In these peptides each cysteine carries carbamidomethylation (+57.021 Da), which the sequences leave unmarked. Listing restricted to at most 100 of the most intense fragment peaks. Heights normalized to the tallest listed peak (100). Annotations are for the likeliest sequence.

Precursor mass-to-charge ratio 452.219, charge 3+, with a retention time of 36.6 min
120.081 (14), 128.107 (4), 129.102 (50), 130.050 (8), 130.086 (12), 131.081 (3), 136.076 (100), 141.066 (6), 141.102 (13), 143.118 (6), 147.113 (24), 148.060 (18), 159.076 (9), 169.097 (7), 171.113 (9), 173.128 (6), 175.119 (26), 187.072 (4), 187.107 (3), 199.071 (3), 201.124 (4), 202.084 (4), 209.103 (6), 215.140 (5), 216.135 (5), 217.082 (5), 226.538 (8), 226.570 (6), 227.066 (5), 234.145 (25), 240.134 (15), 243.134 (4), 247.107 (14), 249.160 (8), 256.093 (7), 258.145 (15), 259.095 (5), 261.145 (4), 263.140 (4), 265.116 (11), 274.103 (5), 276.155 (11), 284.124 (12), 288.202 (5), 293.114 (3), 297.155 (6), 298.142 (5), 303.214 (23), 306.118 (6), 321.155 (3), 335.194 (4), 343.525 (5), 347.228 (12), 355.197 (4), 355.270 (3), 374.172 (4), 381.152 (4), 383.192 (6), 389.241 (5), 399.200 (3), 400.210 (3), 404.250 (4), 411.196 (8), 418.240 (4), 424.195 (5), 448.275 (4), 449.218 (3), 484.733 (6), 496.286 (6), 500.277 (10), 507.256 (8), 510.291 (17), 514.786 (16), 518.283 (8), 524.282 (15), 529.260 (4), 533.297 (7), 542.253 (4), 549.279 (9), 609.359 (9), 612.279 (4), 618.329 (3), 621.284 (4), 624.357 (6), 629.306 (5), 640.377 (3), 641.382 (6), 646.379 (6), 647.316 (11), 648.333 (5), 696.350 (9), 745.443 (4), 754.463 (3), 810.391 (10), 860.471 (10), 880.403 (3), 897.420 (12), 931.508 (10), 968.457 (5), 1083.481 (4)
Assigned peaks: 120.081 -> imm(F), 143.118 -> a2, 171.113 -> b2, 175.119 -> y1, 303.214 -> y2, 418.240 -> y3, 449.218 -> y7^2, 484.733 -> y8^2, 542.253 -> y9^2, 549.279 -> y4, 612.279 -> y11-H2O^2, 621.284 -> y11^2, 696.350 -> y5, 810.391 -> y6, 880.403 -> y7-NH3, 897.420 -> y7, 968.457 -> y8, 1083.481 -> y9
Proposed peptides:
#1 LGTDASNFMDKR, probability 99%
Modifications: none
Bonds covered: 11 of 11
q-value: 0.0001
Source protein: ABC-type transport system involved in Fe-S cluster assembly, permease component (Ferpe_0528, H9UAX3)
Position in protein: 17-28
Taxon: Fervidobacterium pennivorans
Precursor neutral mass: 1353.635 Da

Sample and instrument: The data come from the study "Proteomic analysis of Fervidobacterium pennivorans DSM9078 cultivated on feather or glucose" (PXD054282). The analysed material came from Fervidobacterium pennivorans DSM 9078. Experimental condition: strain: DSM 9078; genome: CP003260. enzyme=trypsin. Instrument: Orbitrap Exploris 480.